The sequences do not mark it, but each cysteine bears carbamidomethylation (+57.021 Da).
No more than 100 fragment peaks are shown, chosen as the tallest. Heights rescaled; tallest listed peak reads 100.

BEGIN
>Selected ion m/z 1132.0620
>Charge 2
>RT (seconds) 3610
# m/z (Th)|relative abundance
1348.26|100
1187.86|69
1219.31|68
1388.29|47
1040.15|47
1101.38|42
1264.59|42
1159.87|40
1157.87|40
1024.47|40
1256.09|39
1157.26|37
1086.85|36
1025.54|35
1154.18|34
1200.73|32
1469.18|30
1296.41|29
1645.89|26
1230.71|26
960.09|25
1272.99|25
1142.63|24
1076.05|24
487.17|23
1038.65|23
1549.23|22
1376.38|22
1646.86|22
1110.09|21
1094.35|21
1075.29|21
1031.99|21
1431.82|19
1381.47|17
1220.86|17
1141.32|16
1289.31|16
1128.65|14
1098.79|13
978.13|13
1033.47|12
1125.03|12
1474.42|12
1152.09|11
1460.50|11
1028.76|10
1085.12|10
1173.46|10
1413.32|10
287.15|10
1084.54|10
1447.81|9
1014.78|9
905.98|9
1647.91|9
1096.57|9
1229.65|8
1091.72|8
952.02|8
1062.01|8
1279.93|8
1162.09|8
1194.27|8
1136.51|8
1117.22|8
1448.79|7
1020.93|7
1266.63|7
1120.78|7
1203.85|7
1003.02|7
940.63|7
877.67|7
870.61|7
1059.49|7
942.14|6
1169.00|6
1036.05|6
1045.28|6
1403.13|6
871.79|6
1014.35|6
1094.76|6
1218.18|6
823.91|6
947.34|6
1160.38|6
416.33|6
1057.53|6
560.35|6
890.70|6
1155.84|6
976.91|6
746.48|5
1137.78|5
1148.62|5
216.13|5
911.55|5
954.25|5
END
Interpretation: SGAAISMPGMMDTILNLGLNEK
Confidence: probable, 90%
Competing matches: none close
Modified residues: none
Elemental formula: C95H163N25O32S3
Precursor error: +1.6 ppm
Share of listed intensity explained: 9%
Backbone bonds with an ion: 7 of 21
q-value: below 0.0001
Protein: pyruvate, phosphate dikinase (Nmar_0951, A9A2D6)
Residues: 95-116
Species: Nitrosopumilus maritimus
Order not shown by the fragments: S1-A3, I5-S6, P8-G9, D12-L17, G18-K22
Annotated peaks: y5 = 560.35, y11 = 1229.65, y13^2 +MM = 746.48, y15 +PG = 1645.89, y19^2 = 1024.47, b3 +SGA = 216.13, b4 +A = 287.15, b6 +IS = 487.17, y10-18 = 1096.57, y15+i = 1646.86

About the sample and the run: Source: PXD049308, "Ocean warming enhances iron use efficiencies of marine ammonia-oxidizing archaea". The biological material was derived from Nitrosopumilus maritimus SCM1. Experimental condition: strain: SCM1; material: whole cells; medium: trace metal clean medium with 1 mM ammonia. Digestion enzyme: trypsin. Acquisition was done on Orbitrap Fusion. Expect fragment mass errors of up to 0.5 m/z.